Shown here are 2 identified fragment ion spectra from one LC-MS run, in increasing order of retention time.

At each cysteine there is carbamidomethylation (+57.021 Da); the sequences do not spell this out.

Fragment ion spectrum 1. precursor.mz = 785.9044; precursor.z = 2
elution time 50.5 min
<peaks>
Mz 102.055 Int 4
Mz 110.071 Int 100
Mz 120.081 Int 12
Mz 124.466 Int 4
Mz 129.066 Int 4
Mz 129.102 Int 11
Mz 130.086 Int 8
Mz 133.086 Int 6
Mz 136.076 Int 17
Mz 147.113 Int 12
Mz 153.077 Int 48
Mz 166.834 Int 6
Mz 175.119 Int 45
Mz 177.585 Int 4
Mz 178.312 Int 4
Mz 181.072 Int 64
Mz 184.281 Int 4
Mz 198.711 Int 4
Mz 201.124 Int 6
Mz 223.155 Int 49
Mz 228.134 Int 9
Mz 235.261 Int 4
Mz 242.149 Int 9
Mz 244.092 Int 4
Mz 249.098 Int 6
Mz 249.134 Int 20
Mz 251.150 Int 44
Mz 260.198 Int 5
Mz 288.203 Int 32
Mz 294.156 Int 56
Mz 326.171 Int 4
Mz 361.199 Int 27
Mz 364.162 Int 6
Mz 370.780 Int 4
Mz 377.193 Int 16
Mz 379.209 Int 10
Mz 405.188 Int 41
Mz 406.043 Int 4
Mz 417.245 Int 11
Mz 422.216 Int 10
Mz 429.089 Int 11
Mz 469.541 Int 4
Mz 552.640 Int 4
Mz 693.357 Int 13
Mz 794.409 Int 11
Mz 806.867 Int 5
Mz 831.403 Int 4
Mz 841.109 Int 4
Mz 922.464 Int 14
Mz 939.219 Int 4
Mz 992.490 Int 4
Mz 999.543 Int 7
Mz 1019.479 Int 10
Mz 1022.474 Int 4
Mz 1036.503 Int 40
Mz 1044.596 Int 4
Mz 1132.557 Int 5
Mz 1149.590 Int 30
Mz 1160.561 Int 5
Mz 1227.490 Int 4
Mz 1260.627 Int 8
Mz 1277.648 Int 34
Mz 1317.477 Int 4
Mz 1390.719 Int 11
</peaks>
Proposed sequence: (+43.01)-HLQINQTFEELR
Estimated confidence: 0.99
Alternatives: none found
Bonds covered: 10 of 11
Explained peaks:
102.055 → imm. E
110.071 → imm. H
120.081 → imm. F
153.077 → a1
175.119 → y1
181.072 → b1
228.134 → int IN
242.149 → int LQ
288.203 → y2
294.156 → b2
405.188 → b3-NH3
417.245 → y3
422.216 → b3
693.357 → y5
794.409 → y6
922.464 → y7
1019.479 → y8-NH3
1036.503 → y8
1132.557 → y9-NH3
1149.590 → y9
1260.627 → y10-NH3
1277.648 → y10

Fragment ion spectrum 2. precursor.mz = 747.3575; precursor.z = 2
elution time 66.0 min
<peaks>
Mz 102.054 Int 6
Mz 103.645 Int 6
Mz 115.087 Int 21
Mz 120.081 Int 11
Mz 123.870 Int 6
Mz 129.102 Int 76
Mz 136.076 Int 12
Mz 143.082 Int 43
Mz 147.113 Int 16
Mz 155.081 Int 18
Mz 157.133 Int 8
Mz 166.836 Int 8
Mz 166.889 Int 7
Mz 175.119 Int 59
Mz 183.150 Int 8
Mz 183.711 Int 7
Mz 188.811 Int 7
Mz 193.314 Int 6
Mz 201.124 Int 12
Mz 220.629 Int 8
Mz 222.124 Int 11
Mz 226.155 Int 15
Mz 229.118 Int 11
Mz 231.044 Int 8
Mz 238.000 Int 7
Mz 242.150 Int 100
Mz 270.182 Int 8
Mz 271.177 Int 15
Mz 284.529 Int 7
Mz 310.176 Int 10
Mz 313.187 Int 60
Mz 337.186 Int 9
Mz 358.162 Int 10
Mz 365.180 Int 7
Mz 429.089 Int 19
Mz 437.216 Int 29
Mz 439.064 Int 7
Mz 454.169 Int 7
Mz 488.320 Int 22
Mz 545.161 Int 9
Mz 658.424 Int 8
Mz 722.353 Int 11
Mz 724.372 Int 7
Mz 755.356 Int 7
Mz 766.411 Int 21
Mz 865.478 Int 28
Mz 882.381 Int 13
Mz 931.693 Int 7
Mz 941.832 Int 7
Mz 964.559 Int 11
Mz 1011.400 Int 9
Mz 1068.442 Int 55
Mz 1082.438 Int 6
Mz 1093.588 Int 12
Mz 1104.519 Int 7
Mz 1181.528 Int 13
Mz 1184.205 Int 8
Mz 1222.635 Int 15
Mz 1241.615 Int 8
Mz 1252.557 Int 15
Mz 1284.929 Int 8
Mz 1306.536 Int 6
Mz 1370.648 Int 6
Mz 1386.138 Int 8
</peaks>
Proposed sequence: (+43.01)-VVAIGECGLDFDR
Estimated confidence: 0.99
Alternatives: none found
Bonds covered: 8 of 12
Explained peaks:
102.054 → imm. E
115.087 → a1
120.081 → imm. F
143.082 → b1
175.119 → y1
201.124 → int LD-CO
229.118 → int LD
242.150 → b2
313.187 → b3
437.216 → y3
722.353 → y6
882.381 → y7
1068.442 → y9
1181.528 → y10
1252.557 → y11

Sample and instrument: The sample was obtained from Homo sapiens. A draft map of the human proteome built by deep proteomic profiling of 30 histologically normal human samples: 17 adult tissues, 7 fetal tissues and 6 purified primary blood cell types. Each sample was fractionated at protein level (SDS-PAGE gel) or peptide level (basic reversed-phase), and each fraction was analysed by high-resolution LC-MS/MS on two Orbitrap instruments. Experimental condition: clinical group: histologically normal; time: adult; material: CD4+ T cells; extract: basic reversed-phase peptide fractionation; method: basic reversed-phase fractionation, LTQ Orbitrap Velos; fraction: 06. Protein digestion was performed with trypsin. For these spectra the fragmentation method was HCD.